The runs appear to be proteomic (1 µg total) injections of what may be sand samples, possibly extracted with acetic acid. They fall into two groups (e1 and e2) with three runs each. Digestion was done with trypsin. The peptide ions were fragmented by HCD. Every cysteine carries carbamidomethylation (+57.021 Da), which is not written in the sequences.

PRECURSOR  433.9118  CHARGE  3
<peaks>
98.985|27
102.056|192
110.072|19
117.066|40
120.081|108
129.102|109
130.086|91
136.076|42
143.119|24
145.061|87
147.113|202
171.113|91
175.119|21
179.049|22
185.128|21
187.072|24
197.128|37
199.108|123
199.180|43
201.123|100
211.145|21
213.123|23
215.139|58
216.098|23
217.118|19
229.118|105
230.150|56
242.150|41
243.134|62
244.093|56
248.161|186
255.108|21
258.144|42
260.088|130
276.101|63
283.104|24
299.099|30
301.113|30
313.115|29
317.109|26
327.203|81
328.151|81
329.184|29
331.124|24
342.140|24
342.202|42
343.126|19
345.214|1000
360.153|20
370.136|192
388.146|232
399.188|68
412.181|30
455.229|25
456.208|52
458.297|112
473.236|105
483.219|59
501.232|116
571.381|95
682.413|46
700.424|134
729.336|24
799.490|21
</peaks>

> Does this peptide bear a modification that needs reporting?
None.

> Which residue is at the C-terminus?
K, that is, lysine.

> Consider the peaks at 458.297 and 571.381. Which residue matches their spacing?
Delta = 113.084; match: leucine or isoleucine (L/I) (residue mass 113.084).

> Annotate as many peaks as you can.
ion	m/z
y(1) +K	147.113
y(2) +T	248.161
y(3) +P	345.214
y(4) +I	458.297
y(5) +L	571.381
y(6) +E	700.424
y(7) +V	799.490
b(2) +SG	145.061
b(3) +D	260.088
b(4) +A	331.124
b(5) +G	388.146
b(6) +I	501.232
b(8) +VE	729.336
y(1)-H2O	129.102
y(1)-NH3	130.086
y(2)-H2O	230.150
y(3)-H2O	327.203
y(6)-H2O	682.413
y(6)-NH3 2+	342.202
b(4)-H2O	313.115
b(5)-H2O	370.136
b(6)-H2O	483.219
a(2)	117.066
a(5)	360.153
a(6)	473.236
internal-GI-CO	143.119
internal-GI	171.113
internal-DA	187.072
internal-PT	199.108
internal-VE-CO	201.123
internal-IP	211.145
internal-EL-CO	215.139
internal-VE	229.118
internal-AGI	242.150
internal-EL	243.134
internal-GDA	244.093
internal-GDAG	301.113
Imm-E	102.056

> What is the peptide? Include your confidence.
SGDAGIVELIPTK
Conf.: high